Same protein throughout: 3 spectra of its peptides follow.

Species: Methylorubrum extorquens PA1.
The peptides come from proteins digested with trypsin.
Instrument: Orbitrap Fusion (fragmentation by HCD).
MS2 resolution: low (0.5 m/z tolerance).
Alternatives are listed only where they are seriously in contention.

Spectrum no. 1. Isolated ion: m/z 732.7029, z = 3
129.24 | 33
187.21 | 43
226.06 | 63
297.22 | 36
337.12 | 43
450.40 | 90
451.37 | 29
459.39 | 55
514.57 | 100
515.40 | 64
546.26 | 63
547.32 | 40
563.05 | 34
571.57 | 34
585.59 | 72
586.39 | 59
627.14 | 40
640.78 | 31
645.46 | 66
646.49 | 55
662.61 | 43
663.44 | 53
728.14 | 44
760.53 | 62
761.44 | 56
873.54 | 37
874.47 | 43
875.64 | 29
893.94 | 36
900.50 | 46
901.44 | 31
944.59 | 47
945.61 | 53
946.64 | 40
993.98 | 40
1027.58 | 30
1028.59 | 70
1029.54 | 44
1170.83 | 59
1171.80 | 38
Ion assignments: 546.26 [y5] | 645.46 [y6 +V] | 760.53 [y7 +D] | 873.54 [y8 +L] | 944.59 [y9 +A] | 585.59 [y11(2+) +PQ] | 129.24 [b2 +GA] | 337.12 [b4 +AH] | 450.40 [b9(2+)] | 1027.58 [b10 +Q] | 514.57 [b10(2+)] | 563.05 [b11(2+) +P] | 627.14 [b12(2+) +Q] | 662.61 [b13(2+) +A]
Proposed peptide: GAAHPHEAQQPQALDVGSLNR
Match confidence: 99%
Other candidates: none

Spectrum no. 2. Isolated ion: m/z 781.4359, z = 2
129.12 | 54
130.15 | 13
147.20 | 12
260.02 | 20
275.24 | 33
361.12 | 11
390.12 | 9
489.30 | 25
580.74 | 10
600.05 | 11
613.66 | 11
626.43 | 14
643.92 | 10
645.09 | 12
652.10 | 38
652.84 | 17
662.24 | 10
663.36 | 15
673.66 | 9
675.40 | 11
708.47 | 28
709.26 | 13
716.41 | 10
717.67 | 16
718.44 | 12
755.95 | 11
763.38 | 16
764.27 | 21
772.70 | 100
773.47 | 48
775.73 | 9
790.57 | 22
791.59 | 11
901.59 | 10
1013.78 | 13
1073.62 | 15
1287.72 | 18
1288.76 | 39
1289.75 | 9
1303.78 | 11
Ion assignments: 147.20 [y1 +K] | 275.24 [y2 +K] | 489.30 [y4 +VD] | 675.40 [y6 +AD] | 1013.78 [y9 +LKP] | 652.10 [y12(2+) +TTS] | 361.12 [b3 +MKT] | 790.57 [b7] | 1073.62 [b10 +PAD] | 1287.72 [b12 +VD] | 708.47 [b13(2+) +K] | 129.12 [y1-18] | 772.70 [p-18(2+)] | 791.59 [b7+i]
Proposed peptide: MKTTSLKPADVDKK
Match confidence: 99%
Other candidates: none

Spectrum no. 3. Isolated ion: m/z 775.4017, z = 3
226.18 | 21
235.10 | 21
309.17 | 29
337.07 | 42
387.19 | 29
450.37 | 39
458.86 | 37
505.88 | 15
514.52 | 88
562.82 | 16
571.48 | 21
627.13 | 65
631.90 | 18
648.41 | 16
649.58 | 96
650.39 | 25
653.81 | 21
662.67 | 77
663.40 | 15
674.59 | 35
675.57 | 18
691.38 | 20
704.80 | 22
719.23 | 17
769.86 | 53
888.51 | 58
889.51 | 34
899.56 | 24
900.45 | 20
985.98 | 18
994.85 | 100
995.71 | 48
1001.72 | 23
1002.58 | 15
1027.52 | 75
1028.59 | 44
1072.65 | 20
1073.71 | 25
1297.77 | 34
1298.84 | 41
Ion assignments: 674.59 [y6] | 387.19 [y7(2+) +V] | 888.51 [y8 +D] | 1001.72 [y9 +L] | 1072.65 [y10 +A] | 1297.77 [y12 +PQ] | 649.58 [y12(2+)] | 994.85 [y18(2+)] | 663.40 [y18(3+)] | 337.07 [b4] | 571.48 [b6 +PH] | 899.56 [b9 +EAQ] | 450.37 [b9(2+)] | 1027.52 [b10 +Q] | 514.52 [b10(2+)] | 562.82 [b11(2+) +P] | 627.13 [b12(2+) +Q] | 662.67 [b13(2+) +A] | 719.23 [b14(2+) +L] | 309.17 [a4 or y5(2+)] | 769.86 [p-18(3+)] | 675.57 [y6+i] | 889.51 [y8+i] | 1002.58 [y9+i] | 1028.59 [b10+i]
Proposed peptide: GAAHPHEAQQPQALDVGSLNRK
Match confidence: 99%
Other candidates: none

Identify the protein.
Large ribosomal subunit protein uL13 (rplM, A9W605).

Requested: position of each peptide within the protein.
MKTTSLKPADVDKK (1-14), GAAHPHEAQQPQALDVGSLNR (128-148), GAAHPHEAQQPQALDVGSLNRK (128-149).

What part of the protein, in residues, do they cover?
36 out of 153 residues (24%).